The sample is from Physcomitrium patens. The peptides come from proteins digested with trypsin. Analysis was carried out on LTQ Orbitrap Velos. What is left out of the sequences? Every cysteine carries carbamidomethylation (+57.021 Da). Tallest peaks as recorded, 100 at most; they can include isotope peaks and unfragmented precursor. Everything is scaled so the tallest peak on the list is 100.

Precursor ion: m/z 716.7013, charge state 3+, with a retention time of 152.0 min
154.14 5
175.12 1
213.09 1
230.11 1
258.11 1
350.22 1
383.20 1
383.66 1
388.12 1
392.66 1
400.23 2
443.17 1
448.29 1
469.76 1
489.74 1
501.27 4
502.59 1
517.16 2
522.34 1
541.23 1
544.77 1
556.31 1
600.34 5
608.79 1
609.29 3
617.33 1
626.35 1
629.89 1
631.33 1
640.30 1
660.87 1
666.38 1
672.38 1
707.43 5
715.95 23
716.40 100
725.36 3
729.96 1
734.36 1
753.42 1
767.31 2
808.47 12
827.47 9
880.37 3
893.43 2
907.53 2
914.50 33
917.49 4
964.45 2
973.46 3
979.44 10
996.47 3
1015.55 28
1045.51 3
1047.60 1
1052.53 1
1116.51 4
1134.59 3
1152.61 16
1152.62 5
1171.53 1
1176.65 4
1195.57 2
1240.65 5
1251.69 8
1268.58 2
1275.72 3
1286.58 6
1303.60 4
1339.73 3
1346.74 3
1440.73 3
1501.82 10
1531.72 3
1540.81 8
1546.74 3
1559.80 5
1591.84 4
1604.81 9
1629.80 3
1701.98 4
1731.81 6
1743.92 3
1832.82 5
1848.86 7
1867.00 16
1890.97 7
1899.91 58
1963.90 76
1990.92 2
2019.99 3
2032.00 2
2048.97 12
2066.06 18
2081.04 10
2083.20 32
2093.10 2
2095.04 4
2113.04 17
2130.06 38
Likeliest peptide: QEM[Oxidation]ELHLVHTSINVTPQR
ID confidence: 99%
Chemical formula: C91H150N28O30S
Precursor mass error: +1.3 ppm
Neutral mass: 2147.082 Da
Stretches of unproven order: Q1-E2, E4-L5, I12-N13, P16-Q17
Peaks accounted for: y1+ at 175.12, y3+ at 400.23, y4+ at 501.27, y5+ at 600.34, y7+ at 827.47, y8+ at 914.50, y9+ at 1015.55, y10+ at 1152.61, y11+ at 1251.69, y11++ at 626.35, y13+ at 1501.82, y15+ at 1743.92, y16+ at 1890.97, b2+ at 258.11, b6++ at 392.66, b8+ at 996.47, y3-NH3+ at 383.20, y10-H2O+ at 1134.59, y11-H2O++ at 617.33, y12-H2O+ at 1346.74, b3-NH3+ at 388.12, b4-NH3+ at 517.16, b6-NH3+ at 767.31, b6-H2O++ at 383.66, b7-NH3+ at 880.37, b8-NH3+ at 979.44, b8-H2O++ at 489.74, b9-NH3+ at 1116.51, b10-H2O++ at 608.79, b10-NH3++ at 609.29, b11-H2O+ at 1303.60, b13-NH3+ at 1531.72, b14-H2O+ at 1629.80, b15-NH3+ at 1731.81, a2+ at 230.11, int(HLV) at 350.22